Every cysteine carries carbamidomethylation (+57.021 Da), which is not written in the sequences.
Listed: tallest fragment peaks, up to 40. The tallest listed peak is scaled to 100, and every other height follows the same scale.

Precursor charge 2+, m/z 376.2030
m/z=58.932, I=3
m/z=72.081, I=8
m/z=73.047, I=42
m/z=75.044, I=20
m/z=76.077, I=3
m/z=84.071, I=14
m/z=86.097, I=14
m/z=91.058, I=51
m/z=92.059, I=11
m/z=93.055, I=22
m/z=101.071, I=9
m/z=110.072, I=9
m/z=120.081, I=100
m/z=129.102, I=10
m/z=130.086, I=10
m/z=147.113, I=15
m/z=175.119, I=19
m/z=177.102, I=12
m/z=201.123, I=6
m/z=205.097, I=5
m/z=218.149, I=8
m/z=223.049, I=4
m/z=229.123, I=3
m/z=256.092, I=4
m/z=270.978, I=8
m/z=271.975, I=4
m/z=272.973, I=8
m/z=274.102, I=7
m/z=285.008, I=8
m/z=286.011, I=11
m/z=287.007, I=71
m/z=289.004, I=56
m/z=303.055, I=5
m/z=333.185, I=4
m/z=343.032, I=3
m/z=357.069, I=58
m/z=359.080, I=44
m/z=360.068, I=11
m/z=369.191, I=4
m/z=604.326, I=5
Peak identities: imm F (120.081) | y(1) (147.113) | imm L/I (86.097) | a(2) (177.102) | y(1)-NH3 (130.086) | y(1)-H2O (129.102) | y(2) (218.149) | internal GTD (274.102) | y(2)-NH3 (201.123) | y(6) (604.326) | b(2) (205.097) | internal GTD-H2O (256.092)
Proposed peptide: FGTDLAK
How sure: fairly high
PTMs: none
Calculated mass: 750.3912 Da
Explained intensity: 28%
Bonds covered: 4 of 6
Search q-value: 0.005
Protein's organism: Streptococcus pneumoniae
Residues whose order the peaks leave open: T3-L5

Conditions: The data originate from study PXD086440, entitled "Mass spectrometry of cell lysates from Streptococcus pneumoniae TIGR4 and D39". The study's record names Streptococcus pneumoniae TIGR4 and Streptococcus pneumoniae D39. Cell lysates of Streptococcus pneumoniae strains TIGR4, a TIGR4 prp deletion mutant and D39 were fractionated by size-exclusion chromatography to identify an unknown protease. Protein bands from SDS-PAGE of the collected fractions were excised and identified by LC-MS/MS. The sample: strain: TIGR4; genotype: wild type; material: cell lysate; extract: size-exclusion fractions 4-5, >10 kDa, SDS-PAGE band. Proteins were cut into peptides with trypsin. Mass spectrometer: Q Exactive HF.